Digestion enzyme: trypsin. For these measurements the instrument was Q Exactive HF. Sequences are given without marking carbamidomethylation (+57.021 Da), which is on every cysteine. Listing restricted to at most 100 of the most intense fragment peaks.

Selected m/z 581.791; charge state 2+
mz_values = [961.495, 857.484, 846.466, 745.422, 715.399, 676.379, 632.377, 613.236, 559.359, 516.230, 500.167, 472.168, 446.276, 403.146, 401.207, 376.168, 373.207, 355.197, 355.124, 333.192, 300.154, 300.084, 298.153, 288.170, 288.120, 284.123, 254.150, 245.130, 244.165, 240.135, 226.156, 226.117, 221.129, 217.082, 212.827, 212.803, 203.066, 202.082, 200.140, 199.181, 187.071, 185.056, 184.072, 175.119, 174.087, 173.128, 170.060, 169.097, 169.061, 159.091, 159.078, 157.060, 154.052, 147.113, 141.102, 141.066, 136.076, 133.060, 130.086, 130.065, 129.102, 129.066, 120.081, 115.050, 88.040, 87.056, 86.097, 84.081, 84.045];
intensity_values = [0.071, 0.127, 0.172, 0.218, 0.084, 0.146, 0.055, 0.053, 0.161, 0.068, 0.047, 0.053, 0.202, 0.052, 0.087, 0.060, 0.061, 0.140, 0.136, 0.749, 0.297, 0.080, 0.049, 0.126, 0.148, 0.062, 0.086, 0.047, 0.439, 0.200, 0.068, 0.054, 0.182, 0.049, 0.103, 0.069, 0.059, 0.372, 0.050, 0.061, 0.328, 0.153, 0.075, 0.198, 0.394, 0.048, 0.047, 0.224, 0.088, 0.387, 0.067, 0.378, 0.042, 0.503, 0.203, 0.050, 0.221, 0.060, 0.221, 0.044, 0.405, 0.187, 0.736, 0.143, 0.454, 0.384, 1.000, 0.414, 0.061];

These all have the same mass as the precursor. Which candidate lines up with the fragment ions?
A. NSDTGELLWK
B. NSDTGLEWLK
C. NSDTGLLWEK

NSDTGELLWK, candidate A. Compare the matched b and y ions: 8 for A, 6 for B and 5 for C.

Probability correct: 0.99
Fragment matches:
Imm-E-H2O	84.045
Imm-K-NH3	84.081
Imm-L/I	86.097
a1	87.056
Imm-D	88.040
y1-H2O	129.102
y1-NH3	130.086
y1	147.113
Imm-W	159.091
a2	174.087
b2-H2O	184.072
b2-NH3	185.056
b2	202.082
internal TGE	288.120
b3-NH3	300.084
internal GEL	300.154
y2	333.192
internal DTGE	403.146
y3	446.276
y4	559.359
y6	745.422
y7	846.466
y8	961.495